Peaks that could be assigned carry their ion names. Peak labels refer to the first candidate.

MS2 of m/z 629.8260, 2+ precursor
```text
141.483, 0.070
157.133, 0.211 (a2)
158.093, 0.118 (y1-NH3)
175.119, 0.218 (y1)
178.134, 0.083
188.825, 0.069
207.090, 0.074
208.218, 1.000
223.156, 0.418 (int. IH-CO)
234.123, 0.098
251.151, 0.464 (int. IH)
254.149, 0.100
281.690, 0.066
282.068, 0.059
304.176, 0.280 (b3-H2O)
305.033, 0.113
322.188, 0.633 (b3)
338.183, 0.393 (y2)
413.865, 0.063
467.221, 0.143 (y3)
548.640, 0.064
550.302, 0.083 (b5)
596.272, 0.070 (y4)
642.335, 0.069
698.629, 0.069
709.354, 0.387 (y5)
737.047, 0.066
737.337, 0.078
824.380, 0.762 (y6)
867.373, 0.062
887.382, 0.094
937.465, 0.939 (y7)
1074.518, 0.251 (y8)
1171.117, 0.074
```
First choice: AIHLDLEEYR
Assignment confidence: 99%
Also possible: nothing close
Modified residues: none; Formula: C56H87N15O18; Calculated monoisotopic mass: 1257.6354 Da; Precursor mass error: +1.7 ppm; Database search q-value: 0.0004; Source protein: Beta-Ala-His dipeptidase (CNDP1, Q96KN2); Protein positions: 312-321; Organism: Homo sapiens; Neutral mass: 1257.637 Da

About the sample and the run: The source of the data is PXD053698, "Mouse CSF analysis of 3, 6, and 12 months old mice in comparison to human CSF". Organisms in this study: Homo sapiens and Mus musculus. Peptides were produced with trypsin as the protease. How were the spectra acquired? On Q Exactive, using HCD.